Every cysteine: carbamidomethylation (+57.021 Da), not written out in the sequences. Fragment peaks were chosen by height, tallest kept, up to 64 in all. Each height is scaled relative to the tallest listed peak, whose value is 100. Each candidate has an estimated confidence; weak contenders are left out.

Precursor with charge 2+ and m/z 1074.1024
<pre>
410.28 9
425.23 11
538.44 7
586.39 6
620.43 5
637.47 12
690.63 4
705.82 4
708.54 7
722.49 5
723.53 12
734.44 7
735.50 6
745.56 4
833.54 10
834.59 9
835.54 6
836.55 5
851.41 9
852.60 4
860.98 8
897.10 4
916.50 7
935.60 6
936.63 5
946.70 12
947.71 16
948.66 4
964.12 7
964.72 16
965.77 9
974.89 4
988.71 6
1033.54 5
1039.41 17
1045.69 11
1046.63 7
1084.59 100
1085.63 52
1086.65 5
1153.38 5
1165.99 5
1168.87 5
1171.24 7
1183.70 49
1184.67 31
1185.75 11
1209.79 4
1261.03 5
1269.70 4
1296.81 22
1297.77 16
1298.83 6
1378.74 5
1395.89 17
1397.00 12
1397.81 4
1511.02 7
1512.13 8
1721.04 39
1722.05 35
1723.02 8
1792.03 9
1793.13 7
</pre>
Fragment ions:
745.56	y7+
916.50	y9+ +GN
1084.59	y11+ +PA
1183.70	y12+ +V
1296.81	y13+ +I
1395.89	y14+ +V
1511.02	y15+ +D
1721.04	y17+ +PL
860.98	y17++
1792.03	y18+ +A
637.47	b7+
851.41	b9+ +DV
964.72	b10+ +I
410.28	b5-NH3+
620.43	b7-NH3+
734.44	b8-H2O+
833.54	b9-H2O+
946.70	b10-H2O+
947.71	b10-NH3+
1045.69	b11-H2O+
852.60	b9+ 13C
948.66	b10-NH3+ 13C
965.77	b10+ 13C
1085.63	y11+ 13C
1184.67	y12+ 13C
1297.77	y13+ 13C
1397.00	y14+ 13C
1512.13	y15+ 13C
1722.05	y17+ 13C
1793.13	y18+ 13C
Leading candidate: QGAVAPLDVIVPAGNTGLEPTK (prob. 90%)
Chemical formula: C95H159N25O31 | Cleavages seen: 9 of 21 | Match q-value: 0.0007 | Protein match: 60S large subunit ribosomal protein uL10 (A0A7L5NT17) | Residues: 141-162 | Neutral mass: 2146.190 Da

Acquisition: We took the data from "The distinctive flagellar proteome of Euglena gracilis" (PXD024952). Organism(s): Euglena gracilis. Recorded for this sample: strain: Z1; medium: Hutner's medium; material: flagellar fraction. Proteins were proteolysed with trypsin. Data were collected with CID fragmentation on LTQ Orbitrap Velos. Fragment tolerance: 0.5 m/z.